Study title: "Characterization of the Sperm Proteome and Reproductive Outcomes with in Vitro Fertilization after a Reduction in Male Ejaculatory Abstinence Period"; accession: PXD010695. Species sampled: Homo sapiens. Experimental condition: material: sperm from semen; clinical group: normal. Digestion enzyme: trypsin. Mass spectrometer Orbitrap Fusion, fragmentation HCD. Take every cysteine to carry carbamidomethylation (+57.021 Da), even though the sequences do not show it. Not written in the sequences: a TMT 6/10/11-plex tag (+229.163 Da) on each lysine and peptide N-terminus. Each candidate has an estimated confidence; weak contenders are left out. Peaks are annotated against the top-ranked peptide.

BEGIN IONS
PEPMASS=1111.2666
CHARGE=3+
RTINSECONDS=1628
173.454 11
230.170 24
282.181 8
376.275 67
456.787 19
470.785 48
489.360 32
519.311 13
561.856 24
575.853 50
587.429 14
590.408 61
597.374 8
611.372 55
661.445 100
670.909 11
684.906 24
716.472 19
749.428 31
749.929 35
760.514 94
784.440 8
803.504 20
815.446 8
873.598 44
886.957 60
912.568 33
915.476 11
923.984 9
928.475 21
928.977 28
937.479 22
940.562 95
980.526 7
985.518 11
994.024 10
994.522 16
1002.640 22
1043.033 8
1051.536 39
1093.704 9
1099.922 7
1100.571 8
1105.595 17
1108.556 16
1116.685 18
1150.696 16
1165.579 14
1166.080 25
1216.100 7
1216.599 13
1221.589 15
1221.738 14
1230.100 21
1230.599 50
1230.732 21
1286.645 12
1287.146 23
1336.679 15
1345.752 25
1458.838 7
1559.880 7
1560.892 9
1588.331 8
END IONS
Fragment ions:
m/z 376.275: y1
m/z 489.360: y2
m/z 590.408: y3
m/z 661.445: y4
m/z 760.514: y5
m/z 873.598: y6
m/z 1002.640: y7
m/z 1116.685: y8
m/z 1230.732: y9
m/z 1345.752: y10
m/z 1458.838: y11
m/z 1559.880: y12
m/z 587.429: b1
m/z 716.472: b2
m/z 803.504: b3
m/z 940.562: b4
m/z 470.785: b4^2
m/z 519.311: b5^2
m/z 1150.696: b6
m/z 575.853: b6^2
m/z 1221.738: b7
m/z 611.372: b7^2
m/z 684.906: b8^2
m/z 749.428: b9^2
m/z 886.957: b11^2
m/z 937.479: b12^2
m/z 994.024: b13^2
m/z 1051.536: b14^2
m/z 1108.556: b15^2
m/z 1165.579: b16^2
m/z 1230.100: b17^2
m/z 1286.645: b18^2
m/z 928.475: b12-H2O^2
m/z 985.518: b13-NH3^2
m/z 1221.589: b17-NH3^2
m/z 912.568: a4
m/z 1105.595: p-NH3^3
m/z 282.181: int(PLA)
m/z 230.170: tag ion
m/z 749.929: b9^2 isotope
m/z 928.977: b12-H2O^2 isotope
m/z 994.522: b13^2 isotope
m/z 1166.080: b16^2 isotope
m/z 1230.599: b17^2 isotope
m/z 1287.146: b18^2 isotope
m/z 1560.892: y12 isotope
Ranking:
- KESHPLAFECDTLDNNEIVATIK | 0.99
Mods: only the fixed ones
Chemical formula: C138[13C]12H242N33[15N]3O46S
Theoretical neutral mass: 3330.7738 Da
Precursor error: +1.2 ppm
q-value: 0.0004
Protein: Sperm acrosome membrane-associated protein 1 (SPACA1, Q9HBV2)
Residues: 174-196
Species: Homo sapiens
Neutral mass: 3330.778 Da